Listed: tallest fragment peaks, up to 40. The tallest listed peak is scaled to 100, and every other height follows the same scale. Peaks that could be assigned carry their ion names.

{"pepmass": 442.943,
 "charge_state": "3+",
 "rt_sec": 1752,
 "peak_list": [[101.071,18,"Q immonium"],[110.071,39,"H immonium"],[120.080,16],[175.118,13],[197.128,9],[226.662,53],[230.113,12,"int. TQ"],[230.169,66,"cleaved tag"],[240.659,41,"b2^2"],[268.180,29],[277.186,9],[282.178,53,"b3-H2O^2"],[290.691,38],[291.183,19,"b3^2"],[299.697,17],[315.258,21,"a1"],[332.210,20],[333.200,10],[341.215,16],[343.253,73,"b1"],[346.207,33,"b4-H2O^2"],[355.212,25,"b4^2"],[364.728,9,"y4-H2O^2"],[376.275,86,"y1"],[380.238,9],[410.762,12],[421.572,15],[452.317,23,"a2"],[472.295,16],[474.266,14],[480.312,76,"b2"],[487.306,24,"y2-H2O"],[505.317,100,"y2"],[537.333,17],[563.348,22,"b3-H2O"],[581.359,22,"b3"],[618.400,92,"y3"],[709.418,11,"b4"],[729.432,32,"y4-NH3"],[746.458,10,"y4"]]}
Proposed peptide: [+229.1629]-LHTQLEK[+229.1629]
Posterior probability: 0.99
Next best: n/a
Mods: a TMT 6/10/11-plex tag on the N-terminus and a TMT 6/10/11-plex tag on K7
Chemical formula: C54[13C]8H105N13[15N]2O16
Intensity explained: 74%
Bonds covered: 6 of 6
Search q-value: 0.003
From protein: Transmembrane protein 70 (TMEM70, A0ABI7WBE5)
Protein's organism: Felis catus
Specificity: one end was not made by the enzyme

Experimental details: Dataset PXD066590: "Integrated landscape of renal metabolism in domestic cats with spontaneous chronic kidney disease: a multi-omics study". Taxon: Felis catus. Conditions of this sample: material: kidney cortex. Protease for the digest: trypsin. The experiment used Orbitrap Fusion Lumos as its mass spectrometer.